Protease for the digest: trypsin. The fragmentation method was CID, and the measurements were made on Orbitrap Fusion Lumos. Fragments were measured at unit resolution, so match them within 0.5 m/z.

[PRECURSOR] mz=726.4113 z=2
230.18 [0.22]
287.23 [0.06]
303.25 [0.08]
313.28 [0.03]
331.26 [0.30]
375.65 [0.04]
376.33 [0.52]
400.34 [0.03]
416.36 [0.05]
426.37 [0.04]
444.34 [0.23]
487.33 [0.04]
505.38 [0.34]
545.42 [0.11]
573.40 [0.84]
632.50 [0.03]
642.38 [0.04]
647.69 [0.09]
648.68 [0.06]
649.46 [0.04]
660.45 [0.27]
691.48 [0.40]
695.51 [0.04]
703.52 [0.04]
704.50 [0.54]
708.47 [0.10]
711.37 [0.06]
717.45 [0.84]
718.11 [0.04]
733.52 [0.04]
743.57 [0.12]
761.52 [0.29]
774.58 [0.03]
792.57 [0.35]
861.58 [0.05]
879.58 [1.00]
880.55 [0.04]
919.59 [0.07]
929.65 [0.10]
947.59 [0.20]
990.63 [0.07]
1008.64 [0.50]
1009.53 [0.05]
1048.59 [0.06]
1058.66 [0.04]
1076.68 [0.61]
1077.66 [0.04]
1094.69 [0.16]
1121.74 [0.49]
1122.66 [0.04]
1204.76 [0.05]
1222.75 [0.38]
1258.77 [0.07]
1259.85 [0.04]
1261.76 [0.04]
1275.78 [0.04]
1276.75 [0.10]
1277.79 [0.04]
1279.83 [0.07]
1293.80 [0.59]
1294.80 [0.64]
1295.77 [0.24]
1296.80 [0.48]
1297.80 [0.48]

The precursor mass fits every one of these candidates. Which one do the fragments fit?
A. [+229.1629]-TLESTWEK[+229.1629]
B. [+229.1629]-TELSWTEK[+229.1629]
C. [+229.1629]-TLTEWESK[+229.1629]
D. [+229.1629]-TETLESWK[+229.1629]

Candidate A. b and y ion matches: 14 for A, 10 for B, 7 for C and 5 for D.

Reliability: 0.99
Explained peaks:
a1 303.25
b1 331.26
y1 376.33
a2 416.36
b2-H2O 426.37
b2 444.34
y2-H2O 487.33
y2 505.38
a3 545.42
b3 573.40
a4 632.50
b4-H2O 642.38
b4 660.45
y3 691.48
precursor-H2O 2+ 717.45
a5 733.52
b5-H2O 743.57
b5 761.52
y4-H2O 774.58
y4 792.57
y5-H2O 861.58
y5 879.58
y5 M+1 880.55
a6 919.59
b6-H2O 929.65
b6 947.59
y6-H2O 990.63
y6 1008.64
y6 M+1 1009.53
a7 1048.59
b7-H2O 1058.66
b7 1076.68
b7 M+1 1077.66
y7 1121.74
y7 M+1 1122.66